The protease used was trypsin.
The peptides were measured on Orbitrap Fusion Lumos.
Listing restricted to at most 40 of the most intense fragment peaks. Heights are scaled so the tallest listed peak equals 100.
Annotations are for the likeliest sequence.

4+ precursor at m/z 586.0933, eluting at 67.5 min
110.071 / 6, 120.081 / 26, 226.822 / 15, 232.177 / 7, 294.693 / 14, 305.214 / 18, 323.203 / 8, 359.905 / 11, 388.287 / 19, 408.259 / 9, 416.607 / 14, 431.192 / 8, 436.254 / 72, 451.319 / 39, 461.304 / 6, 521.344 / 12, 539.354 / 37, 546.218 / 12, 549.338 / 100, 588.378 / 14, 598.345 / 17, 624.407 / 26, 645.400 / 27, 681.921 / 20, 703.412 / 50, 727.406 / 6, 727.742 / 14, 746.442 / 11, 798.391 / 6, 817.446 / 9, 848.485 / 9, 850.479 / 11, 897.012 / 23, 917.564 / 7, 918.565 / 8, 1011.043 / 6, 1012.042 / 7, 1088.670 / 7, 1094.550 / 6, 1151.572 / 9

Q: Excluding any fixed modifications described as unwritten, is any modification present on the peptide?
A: Yes: a TMTpro tag on the N-terminus, a TMTpro tag on K10 and a TMTpro tag on K13.

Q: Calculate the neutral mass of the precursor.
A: 2340.344 Da, the result of (m/z minus 1.00728) times 4.

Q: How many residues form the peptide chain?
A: A total of 13 residues.

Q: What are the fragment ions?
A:
- 451.319: y1 +K(+304.21)
- 588.378: y2 +H
- 294.693: y2^2+
- 645.400: y3 +G
- 323.203: y3^2+
- 539.354: y4^2+ +K(+304.21)
- 359.905: y4^3+
- 624.407: y6^2+ +GI
- 416.607: y6^3+
- 681.921: y7^2+ +D
- 746.442: y8^2+ +E
- 848.485: y10^2+ +GF
- 897.012: y11^2+ +P
- 598.345: y11^3+
- 436.254: b1 +(+304.21)-M
- 549.338: b2 +I
- 703.412: b4 +PG
- 850.479: b5 +F
- 1094.550: b7 +ED
- 1151.572: b8 +G
- 408.259: a1
- 521.344: a2
- 431.192: internal-PGFE
- 546.218: internal-PGFED
- 110.071: immonium H
- 120.081: immonium F
- 305.214: cleaved tag

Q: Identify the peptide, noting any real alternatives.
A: (+304.21)-MIPGFEDGIK(+304.21)GHK(+304.21) [confident, 99%]

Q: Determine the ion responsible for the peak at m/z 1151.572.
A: Assignment for m/z 1151.572: b8, i.e. the first 8 residues (MIPGFEDG), charge 1+.